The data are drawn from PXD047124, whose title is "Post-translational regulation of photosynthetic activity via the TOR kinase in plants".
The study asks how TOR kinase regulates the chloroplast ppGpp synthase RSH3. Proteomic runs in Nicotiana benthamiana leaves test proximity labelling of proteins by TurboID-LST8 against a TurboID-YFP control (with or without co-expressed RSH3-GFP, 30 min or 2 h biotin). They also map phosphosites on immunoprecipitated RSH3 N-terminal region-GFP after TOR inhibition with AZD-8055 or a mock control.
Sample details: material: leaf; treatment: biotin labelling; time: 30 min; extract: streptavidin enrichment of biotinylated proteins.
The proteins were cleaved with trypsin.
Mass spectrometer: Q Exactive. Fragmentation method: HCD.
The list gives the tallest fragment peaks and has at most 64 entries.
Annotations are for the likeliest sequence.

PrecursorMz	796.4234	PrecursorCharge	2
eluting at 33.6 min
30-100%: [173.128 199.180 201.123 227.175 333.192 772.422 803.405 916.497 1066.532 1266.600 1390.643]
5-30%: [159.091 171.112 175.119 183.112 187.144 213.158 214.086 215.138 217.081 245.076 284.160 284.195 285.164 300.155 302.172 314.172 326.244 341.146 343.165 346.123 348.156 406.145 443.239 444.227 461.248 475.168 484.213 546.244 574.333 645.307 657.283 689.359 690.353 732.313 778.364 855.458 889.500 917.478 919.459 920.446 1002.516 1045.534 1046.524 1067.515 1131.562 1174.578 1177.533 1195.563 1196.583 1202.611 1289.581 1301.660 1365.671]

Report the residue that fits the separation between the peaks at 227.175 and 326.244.
It works out to 99.069, which fits valine (V) (residue mass 99.068).

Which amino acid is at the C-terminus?
Lysine, written K.

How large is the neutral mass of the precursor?
By the relation M = (m/z − 1.00728) × 2, M is 1590.832 Da.

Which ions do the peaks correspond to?
mz,ion
199.180,a2
201.123,y2-NH3
227.175,b2
284.195,int. LVA
300.155,int. VAE
326.244,b3
341.146,int. PNE
348.156,int. AEF
772.422,y7
855.458,y8-CH4SO
917.478,b8
919.459,y8
1066.532,y9
1131.562,y10-CH4SO
1195.563,y10
1202.611,y11-CH4SO
1266.600,y11
1365.671,y12

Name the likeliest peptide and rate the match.
#1 LLVAEFM[+15.9949]PNETLAK | high

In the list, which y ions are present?
y7, y8, y9, y10, y11 and y12.

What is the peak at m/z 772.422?
The identity of the m/z 772.422 peak is y7: the last 7 residues (PNETLAK), charge 1+.

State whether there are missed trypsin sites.
Zero missed sites.